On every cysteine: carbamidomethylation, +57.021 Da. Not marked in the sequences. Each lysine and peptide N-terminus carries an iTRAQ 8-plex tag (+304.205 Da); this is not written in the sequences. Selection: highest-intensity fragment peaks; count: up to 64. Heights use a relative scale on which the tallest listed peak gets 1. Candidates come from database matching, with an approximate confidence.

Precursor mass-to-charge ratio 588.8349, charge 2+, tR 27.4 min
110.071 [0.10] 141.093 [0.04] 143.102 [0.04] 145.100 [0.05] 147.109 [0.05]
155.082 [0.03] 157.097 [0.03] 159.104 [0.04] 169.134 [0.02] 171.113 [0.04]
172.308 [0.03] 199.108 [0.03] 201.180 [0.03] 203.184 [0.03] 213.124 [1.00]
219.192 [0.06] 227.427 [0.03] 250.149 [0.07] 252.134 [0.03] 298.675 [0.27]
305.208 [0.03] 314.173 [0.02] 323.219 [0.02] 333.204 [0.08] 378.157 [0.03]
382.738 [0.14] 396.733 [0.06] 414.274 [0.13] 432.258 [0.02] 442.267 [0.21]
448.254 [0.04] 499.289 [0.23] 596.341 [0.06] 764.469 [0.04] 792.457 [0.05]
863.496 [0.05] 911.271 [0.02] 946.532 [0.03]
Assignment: HGPPVATPP (near certain)
Modified residues: only the fixed ones; Elemental formula: C47[13C]7H85N14[15N]O14; Error: -4.5 ppm; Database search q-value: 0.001; Observed mass: 1175.655 Da
Peak labels:
110.071 Imm-H
155.082 GP internal
171.113 VA internal
213.124 y2
252.134 GPP internal
305.208 tag ion
314.173 y3
396.733 b5++
414.274 a1
432.258 b6++
442.267 b1
499.289 b2
596.341 b3
764.469 a5
792.457 b5
863.496 b6
946.532 b7-H2O

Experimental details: The sample was obtained from Capra hircus. Recorded for this sample: strain: Anhui white goat; material: ovary; itraq mix: prepubertal and pubertal ovaries. The digesting enzyme was trypsin. Acquired on Q Exactive HF.